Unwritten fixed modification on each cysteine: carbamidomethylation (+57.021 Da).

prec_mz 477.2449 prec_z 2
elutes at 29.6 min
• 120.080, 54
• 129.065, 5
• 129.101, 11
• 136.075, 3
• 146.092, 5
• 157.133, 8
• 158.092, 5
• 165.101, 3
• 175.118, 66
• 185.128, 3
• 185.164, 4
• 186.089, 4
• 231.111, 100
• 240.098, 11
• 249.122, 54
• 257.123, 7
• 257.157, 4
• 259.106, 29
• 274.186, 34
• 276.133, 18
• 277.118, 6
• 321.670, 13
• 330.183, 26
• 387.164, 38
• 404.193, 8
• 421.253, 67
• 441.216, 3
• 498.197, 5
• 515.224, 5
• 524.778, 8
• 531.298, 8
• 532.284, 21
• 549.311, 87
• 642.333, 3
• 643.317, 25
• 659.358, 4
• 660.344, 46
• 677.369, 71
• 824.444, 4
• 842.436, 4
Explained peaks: {"y1 +R": 175.118, "y2 +V": 274.186, "y3 +F": 421.253, "y4 +Q": 549.311, "y5 +Q": 677.369, "y6 +F": 824.444, "b2 +EF": 277.118, "y1-NH3": 158.092, "y2-NH3": 257.157, "y4-H2O": 531.298, "y4-NH3": 532.284, "y5-NH3": 660.344, "b2-H2O": 259.106, "b3-H2O": 387.164, "b4-H2O": 515.224, "a2": 249.122, "int(QQ)": 257.123, "int(FQ)": 276.133, "int(FQQ)": 404.193, "imm(F)": 120.080}
Plausible peptides:
  EFQQFVR (confidence 0.99)
Molecular formula: C44H64N12O12; Theoretical neutral mass: 952.4767 Da; Precursor error: -1.5 ppm; Share of listed intensity explained: 72%; Neutral mass: 952.475 Da; Residues the ladder does not order: none

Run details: Sample origin: Caenorhabditis elegans. The sample: material: embryos; treatment: heat stress (26 °C); extract: GFP-Trap immunoprecipitation. Cleaved with trypsin. Acquisition details: instrument Orbitrap Exploris 480, fragmentation HCD.